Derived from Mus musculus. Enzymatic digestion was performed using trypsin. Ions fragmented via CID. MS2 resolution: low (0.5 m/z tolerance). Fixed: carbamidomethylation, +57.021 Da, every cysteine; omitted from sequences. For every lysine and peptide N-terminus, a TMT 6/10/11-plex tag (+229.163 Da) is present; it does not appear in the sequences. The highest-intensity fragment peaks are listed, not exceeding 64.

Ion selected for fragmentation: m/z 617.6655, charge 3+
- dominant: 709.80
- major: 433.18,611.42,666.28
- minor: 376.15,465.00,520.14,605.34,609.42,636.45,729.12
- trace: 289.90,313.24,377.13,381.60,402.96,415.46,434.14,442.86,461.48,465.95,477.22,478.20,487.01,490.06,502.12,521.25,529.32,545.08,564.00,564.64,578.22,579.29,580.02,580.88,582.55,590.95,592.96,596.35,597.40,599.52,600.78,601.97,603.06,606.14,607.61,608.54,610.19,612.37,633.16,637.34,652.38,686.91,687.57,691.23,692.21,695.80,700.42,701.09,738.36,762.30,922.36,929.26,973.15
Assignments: y1 = 376.15; y1 M+1 = 377.13; y2 = 433.18; y2 M+1 = 434.14; b7 2+ = 465.00; y3 = 520.14; y3 M+1 = 521.25; p-H2O 3+ = 611.42; y4 = 633.16; b10 2+ = 666.28; b11 2+ = 709.80; b12-H2O 2+ = 729.12; y5 = 762.30; y6 = 922.36; b7 = 929.26
First choice: AAALCNVCELSGK 90%; RPSSDSTEELSGK 5%
Another sequence also explains some of the peaks.
PTMs: only the fixed ones
Formula: C72[13C]8H137N19[15N]2O24S2
Mass error: -2.7 ppm
Matched intensity: 63%
Backbone bonds with an ion: 6 of 12
Protein: Trafficking protein particle complex subunit 11 (Trappc11, B2RXC1)
Residues: 158-170
Taxon: Mus musculus
Stretches of unproven order: A1-V7